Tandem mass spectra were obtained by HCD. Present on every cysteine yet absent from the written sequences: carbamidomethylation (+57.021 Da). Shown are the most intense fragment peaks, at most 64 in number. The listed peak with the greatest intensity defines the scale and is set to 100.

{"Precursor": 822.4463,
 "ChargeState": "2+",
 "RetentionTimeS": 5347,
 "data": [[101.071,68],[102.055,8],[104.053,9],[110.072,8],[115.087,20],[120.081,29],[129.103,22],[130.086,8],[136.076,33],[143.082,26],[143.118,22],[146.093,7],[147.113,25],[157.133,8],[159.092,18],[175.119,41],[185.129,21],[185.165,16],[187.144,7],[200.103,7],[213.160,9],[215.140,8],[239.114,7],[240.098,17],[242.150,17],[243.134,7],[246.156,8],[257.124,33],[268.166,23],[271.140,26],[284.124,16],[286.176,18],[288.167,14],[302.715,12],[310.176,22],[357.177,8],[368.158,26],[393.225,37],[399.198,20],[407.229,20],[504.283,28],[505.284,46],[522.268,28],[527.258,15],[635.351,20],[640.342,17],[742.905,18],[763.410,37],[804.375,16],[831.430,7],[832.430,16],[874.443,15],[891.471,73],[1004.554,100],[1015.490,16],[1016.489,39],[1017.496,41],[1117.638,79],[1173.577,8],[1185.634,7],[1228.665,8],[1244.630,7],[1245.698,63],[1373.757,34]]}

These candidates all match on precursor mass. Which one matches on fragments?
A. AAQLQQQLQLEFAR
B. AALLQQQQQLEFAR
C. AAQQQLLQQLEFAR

Best fit: C

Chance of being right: 0.99
Fragment ions: 101.071 imm. Q, 102.055 imm. E, 115.087 a2, 120.081 imm. F, 143.082 b2, 175.119 y1, 200.103 internal-AQ, 215.140 internal-LE-CO, 242.150 internal-QL, 243.134 internal-LE, 246.156 y2, 257.124 internal-QQ, 271.140 b3, 393.225 y3, 399.198 b4, 522.268 y4, 527.258 b5, 635.351 y5, 640.342 b6, 742.905 y12-NH3 2+, 763.410 y6, 874.443 y7-NH3, 891.471 y7, 1004.554 y8, 1117.638 y9, 1228.665 y10-NH3, 1245.698 y10, 1373.757 y11